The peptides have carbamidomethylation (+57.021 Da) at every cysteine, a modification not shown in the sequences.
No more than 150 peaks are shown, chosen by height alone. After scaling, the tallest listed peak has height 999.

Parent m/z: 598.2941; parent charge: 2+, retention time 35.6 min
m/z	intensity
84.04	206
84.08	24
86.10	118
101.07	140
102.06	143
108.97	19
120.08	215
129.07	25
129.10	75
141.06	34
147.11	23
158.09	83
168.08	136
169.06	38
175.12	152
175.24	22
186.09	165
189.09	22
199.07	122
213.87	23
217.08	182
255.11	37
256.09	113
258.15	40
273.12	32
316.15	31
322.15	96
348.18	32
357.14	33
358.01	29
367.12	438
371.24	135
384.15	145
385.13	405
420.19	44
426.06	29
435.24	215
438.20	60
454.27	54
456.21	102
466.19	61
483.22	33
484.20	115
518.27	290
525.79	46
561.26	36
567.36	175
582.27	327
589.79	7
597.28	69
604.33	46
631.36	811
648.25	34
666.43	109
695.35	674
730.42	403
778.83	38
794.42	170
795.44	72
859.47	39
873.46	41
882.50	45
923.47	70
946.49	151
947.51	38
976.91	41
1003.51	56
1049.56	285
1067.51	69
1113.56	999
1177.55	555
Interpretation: QGSEVLM[Oxidation]LM[Oxidation]R (secure)
PTMs: oxidation on M7 and oxidation on M9
Elemental formula: C48H86N14O17S2
Monoisotopic mass: 1194.5737 Da
Precursor error: -0.0 ppm
Explained intensity: 55%
Backbone bonds with an ion: 9 of 9
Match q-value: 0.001
Explained peaks: 631.36 y5-CH4SO; 695.35 y5; 385.13 b4-NH3; 730.42 y6-CH4SO; 582.27 y4; 518.27 y4-CH4SO; 435.24 y3; 84.04 imm E-H2O; 794.42 y6; 186.09 b2; 175.12 y1; 384.15 b4-H2O; 102.06 imm E; 101.07 a1; 168.08 b2-H2O; 371.24 y3-CH4SO; 86.10 imm L/I; 484.20 b5-NH3; 256.09 b3-NH3; 322.15 y2; 158.09 a2; 923.47 y7; 1067.51 y9; 258.15 y2-CH4SO; 169.06 b2-NH3; 255.11 b3-H2O; 483.22 b5-H2O; 273.12 b3; 348.18 y5++; 316.15 int SEV; 589.79 prec-NH3++

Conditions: Taxonomy: Paramecium tetraurelia. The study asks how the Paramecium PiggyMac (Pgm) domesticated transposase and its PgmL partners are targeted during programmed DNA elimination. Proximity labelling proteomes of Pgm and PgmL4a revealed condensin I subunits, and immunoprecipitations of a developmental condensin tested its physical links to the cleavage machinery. Digestion protease: trypsin. The data come from timsTOF Pro 2.